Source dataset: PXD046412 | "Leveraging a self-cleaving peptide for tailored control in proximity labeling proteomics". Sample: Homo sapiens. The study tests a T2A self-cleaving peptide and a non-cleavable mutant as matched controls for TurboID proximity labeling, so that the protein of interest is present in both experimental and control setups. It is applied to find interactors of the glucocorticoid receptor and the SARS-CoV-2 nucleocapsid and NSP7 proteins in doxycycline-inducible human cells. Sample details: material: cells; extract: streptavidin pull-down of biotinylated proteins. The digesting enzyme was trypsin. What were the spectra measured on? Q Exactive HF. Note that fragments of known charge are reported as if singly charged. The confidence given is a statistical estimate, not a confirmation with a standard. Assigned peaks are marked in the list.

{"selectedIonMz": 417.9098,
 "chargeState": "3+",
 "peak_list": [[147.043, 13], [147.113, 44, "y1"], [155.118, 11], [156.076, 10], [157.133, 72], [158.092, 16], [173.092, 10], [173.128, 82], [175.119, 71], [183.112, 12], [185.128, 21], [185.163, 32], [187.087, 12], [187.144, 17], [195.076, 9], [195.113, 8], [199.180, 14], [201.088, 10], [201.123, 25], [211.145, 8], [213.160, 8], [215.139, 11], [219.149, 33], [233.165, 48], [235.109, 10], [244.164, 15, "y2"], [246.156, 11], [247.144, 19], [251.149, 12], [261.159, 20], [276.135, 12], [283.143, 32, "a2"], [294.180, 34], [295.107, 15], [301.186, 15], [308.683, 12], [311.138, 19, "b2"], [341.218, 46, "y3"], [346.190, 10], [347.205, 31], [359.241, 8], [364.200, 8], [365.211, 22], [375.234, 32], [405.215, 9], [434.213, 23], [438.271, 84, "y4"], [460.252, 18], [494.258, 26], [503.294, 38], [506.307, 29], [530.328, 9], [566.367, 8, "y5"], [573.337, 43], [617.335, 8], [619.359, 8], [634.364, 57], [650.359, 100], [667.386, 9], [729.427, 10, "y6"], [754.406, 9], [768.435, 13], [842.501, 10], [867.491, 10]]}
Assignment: YFVLYKPPPK
Probability correct: 0.99
Chemical formula: C65H94N12O13 | Calculated mass: 1250.7063 Da | Bonds covered: 7 of 9 | Residues whose order the peaks leave open: Y1-F2, V3-L4